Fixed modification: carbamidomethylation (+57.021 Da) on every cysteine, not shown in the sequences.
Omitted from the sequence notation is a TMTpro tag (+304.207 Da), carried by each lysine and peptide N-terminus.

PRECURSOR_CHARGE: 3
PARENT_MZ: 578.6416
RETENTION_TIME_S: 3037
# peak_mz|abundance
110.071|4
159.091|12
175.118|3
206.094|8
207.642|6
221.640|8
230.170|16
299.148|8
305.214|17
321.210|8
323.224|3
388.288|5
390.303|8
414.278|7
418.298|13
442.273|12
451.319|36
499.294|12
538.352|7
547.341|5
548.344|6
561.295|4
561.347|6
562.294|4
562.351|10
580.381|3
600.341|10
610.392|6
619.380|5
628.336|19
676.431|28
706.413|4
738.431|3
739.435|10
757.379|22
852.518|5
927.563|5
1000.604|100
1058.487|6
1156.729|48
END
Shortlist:
  HGEEWDPQK (0.99)
Mods: only the fixed ones; Chemical formula: C65[13C]14H118N16[15N]4O23; Intensity explained: 40%; Cleavages seen: 6 of 8; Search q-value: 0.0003; Source protein: Sperm-associated antigen 7 (Spag7, Q7TNE3); Observed mass: 1732.903 Da; Residues whose order the peaks leave open: W5-D6, P7-Q8
Ions assigned: 451.319 -> y1 +K, 676.431 -> y3 +PQ, 442.273 -> b1 +H, 221.640 -> b1++, 499.294 -> b2 +G, 628.336 -> b3 +E, 757.379 -> b4 +E, 1058.487 -> b6 +WD, 562.351 -> y2-NH3, 414.278 -> a1, 600.341 -> a3, 110.071 -> imm. H, 159.091 -> imm. W, 305.214 -> cleaved tag

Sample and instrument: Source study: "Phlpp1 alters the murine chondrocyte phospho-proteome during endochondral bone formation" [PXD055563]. This one is from Mus musculus. Sample conditions: material: chondrocytes; extract: total protein (unenriched); fraction: 06. Proteins were subjected to digestion with trypsin. Instrument = Orbitrap Fusion Lumos.